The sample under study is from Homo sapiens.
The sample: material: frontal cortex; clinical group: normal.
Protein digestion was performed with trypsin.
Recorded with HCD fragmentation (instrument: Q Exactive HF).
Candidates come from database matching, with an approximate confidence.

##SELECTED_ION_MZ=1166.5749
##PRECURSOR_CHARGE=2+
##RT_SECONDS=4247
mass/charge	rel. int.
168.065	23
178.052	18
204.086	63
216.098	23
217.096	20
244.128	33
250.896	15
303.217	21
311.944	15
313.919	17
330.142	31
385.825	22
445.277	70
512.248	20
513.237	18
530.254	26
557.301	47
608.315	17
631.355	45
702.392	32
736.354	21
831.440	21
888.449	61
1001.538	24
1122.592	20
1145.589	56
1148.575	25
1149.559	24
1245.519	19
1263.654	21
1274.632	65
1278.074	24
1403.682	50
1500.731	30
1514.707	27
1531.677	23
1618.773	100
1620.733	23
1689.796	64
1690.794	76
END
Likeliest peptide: LSQNSLASQEEGSLGEAWAQVK
Reliability: almost certain, 99%
Error: +0.4 ppm; Share of listed intensity explained: 60%; Bond coverage: 12 of 21; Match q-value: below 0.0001; Protein: Growth arrest-specific protein 7 (GAS7, O60861); Protein positions: 258-279; Measured neutral mass: 2331.135 Da
Peaks accounted for:
| m/z | ion |
|---|---|
| 216.098 | internal-SQ |
| 330.142 | internal-SQN |
| 445.277 | y4 |
| 512.248 | b5-H2O |
| 513.237 | b5-NH3 |
| 530.254 | b5 |
| 631.355 | y5 |
| 702.392 | y6 |
| 831.440 | y7 |
| 888.449 | y8 |
| 1001.538 | y9 |
| 1145.589 | y11 |
| 1274.632 | y12 |
| 1403.682 | y13 |
| 1514.707 | y14-NH3 |
| 1618.773 | y15 |
| 1689.796 | y16 |
| 1690.794 | y16 isotope |